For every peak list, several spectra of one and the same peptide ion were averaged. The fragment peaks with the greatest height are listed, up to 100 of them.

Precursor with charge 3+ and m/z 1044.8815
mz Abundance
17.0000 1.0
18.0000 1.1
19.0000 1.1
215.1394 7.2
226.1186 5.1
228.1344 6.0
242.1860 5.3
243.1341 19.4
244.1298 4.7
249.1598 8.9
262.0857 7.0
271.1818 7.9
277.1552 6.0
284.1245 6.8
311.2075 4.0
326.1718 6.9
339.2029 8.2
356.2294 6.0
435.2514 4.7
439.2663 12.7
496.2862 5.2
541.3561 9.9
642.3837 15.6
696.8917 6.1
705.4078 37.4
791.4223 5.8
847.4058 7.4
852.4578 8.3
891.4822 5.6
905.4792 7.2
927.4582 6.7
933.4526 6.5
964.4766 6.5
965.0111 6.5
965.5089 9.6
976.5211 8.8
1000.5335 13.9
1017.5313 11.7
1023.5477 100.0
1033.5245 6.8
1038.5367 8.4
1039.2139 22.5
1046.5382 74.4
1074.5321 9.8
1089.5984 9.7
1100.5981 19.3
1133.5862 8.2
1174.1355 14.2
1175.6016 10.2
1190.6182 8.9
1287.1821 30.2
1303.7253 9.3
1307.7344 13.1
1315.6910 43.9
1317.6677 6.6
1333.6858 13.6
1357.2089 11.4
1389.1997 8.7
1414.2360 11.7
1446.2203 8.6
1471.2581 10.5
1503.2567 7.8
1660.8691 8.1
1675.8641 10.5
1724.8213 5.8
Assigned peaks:
y4 541.36
y4^2 271.18
y8^2 435.25
y12^2 705.41
y14^2 +GD 791.42
y16^2 +TV 891.48
y17^2 +F 965.01
y18^2 +A 1000.53
y20^2 +LS 1100.60
y21^2 +F 1174.14
y23^2 +PE 1287.18
y24^2 +G 1315.69
y25^2 +M[Oxidation] 1389.20
y26^2 +N 1446.22
y26^3 964.48
b2 +KL 242.19
b3 +N 356.23
b8 933.45
b9 +L 1046.54
b10 +S 1133.59
y8-NH3 852.46
y9-NH3 1038.54
y12-NH3^2 696.89
y25-CH4SO^2 1357.21
y26-CH4SO^2 1414.24
b3-NH3 339.20
b4-CH4SO 439.27
b4-H2O^2 243.13
b5-CH4SO 496.29
b12-H2O 1333.69
b27-NH3^2 1471.26
p-CH4SO^3 1023.55
p-NH3^3 1039.21
int LN 228.13
int NM[Oxidation] 262.09
int GPE 284.12
y17^2 M+1 965.51
Putative IDs: {"KLNM[Oxidation]GPEFLSAFTVGDQLLWGAAEPLRR": "near certain"}
Theoretical neutral mass: 3131.6226 Da
Backbone bonds with an ion: 14 of 27
Protein's organism: Escherichia coli
Residues whose order the peaks leave open: K1-L2, P6-E7, T13-V14, G15-D16, Q17-W20, G21-E24, P25-R28

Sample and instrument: Derived from Escherichia coli. Method used for fragmentation: HCD.